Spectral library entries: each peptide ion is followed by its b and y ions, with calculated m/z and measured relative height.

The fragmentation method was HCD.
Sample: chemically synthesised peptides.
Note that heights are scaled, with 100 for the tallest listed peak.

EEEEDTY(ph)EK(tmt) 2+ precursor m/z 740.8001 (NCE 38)
259.0925 [57] = b2
376.2757 [97] = y1
388.1351 [11] = b3
425.2015 [21] = y4++
505.3183 [100] = y2
748.3480 [66] = y3
849.3957 [60] = y4
964.4226 [52] = y5
1093.4652 [13] = y6

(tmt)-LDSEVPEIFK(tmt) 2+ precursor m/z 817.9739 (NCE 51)
343.2543 [26] = b1
376.2757 [24] = y1
458.2812 [100] = b2
523.3442 [13] = y2
545.3132 [51] = b3
636.4282 [5] = y3
674.3558 [57] = b4
765.4708 [2] = y4
773.4243 [8] = b5
862.5236 [3] = y5
870.4770 [1] = b6
999.5196 [1] = b7

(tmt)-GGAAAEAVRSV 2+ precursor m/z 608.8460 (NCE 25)
118.0863 [2] = y1
205.1183 [14] = y2
287.1917 [11] = b1
361.2194 [5] = y3
415.2502 [11] = b3
460.2878 [4] = y4
486.2874 [13] = b4
506.7905 [100] = b9++
531.3250 [68] = y5
550.3065 [34] = b10++
557.3245 [15] = b5
660.3675 [5] = y6
686.3671 [65] = b6
731.4046 [5] = y7
757.4042 [25] = b7
802.4418 [7] = y8
856.4726 [14] = b8
930.5003 [5] = y10

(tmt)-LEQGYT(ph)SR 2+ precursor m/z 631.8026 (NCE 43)
175.1190 [100] = y1
262.1510 [65] = y2
343.2543 [65] = b1
472.2969 [80] = b2
600.3555 [53] = b3
657.3769 [77] = b4
820.4402 [17] = b5

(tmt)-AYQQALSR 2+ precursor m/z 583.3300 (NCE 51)
175.1190 [96] = y1
262.1510 [18] = y2
301.2073 [89] = b1
375.2350 [9] = y3
446.2722 [12] = y4
464.2707 [100] = b2
592.3292 [89] = b3
702.3893 [3] = y6
720.3878 [44] = b4
791.4249 [7] = b5
865.4526 [4] = y7

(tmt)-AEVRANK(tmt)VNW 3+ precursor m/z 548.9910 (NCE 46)
205.0972 [7] = y1
301.2073 [35] = b1
319.1401 [4] = y2
343.2133 [9] = b4++
430.2499 [100] = b2
435.7534 [4] = b6++
529.3184 [33] = b3
608.3616 [10] = y8++
685.4194 [6] = b4
756.4565 [6] = b5
775.4664 [6] = y4
870.4995 [41] = b6
960.5464 [8] = y6

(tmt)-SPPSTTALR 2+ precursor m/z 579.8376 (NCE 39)
175.1190 [72] = y1
288.2030 [6] = y2
317.2022 [100] = b1
359.2401 [6] = y3
373.2138 [11] = y7++
414.2550 [3] = b2
421.7402 [36] = y8++
460.2878 [3] = y4
561.3355 [3] = y5
598.3398 [8] = b4
648.3675 [6] = y6
699.3875 [8] = b5
745.4203 [19] = y7
800.4351 [11] = b6
842.4730 [69] = y8
871.4723 [19] = b7
984.5563 [8] = b8

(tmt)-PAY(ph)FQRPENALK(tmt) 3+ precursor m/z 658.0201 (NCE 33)
376.2757 [40] = y1
398.2601 [7] = b2
450.7712 [12] = y6++
489.3598 [17] = y2
528.8218 [15] = y7++
536.7626 [100] = b6++
560.3969 [12] = y3
592.8511 [4] = y8++
641.2897 [15] = b3
649.8102 [24] = b8++
666.3853 [7] = y9++
674.4398 [24] = y4
706.8317 [11] = b9++
742.3503 [5] = b10++
787.9001 [4] = y10++
788.3582 [9] = b4
798.8923 [11] = b11++
803.4824 [3] = y5
823.4187 [6] = y11++
900.5352 [42] = y6
916.4167 [7] = b5

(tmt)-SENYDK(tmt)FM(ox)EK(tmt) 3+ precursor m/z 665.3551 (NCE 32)
317.2022 [14] = b1
376.2757 [28] = y1
446.2448 [21] = b2
505.3183 [18] = y2
560.2878 [11] = b3
578.8436 [84] = y5++
598.3216 [35] = b6++
636.3571 [7] = y6++
652.3537 [7] = y3
671.8558 [30] = b7++
717.8888 [4] = y7++
723.3511 [7] = b4
745.3735 [7] = b8++
774.9103 [11] = y8++
799.4221 [9] = y4
809.8948 [12] = b9++
838.3781 [100] = b5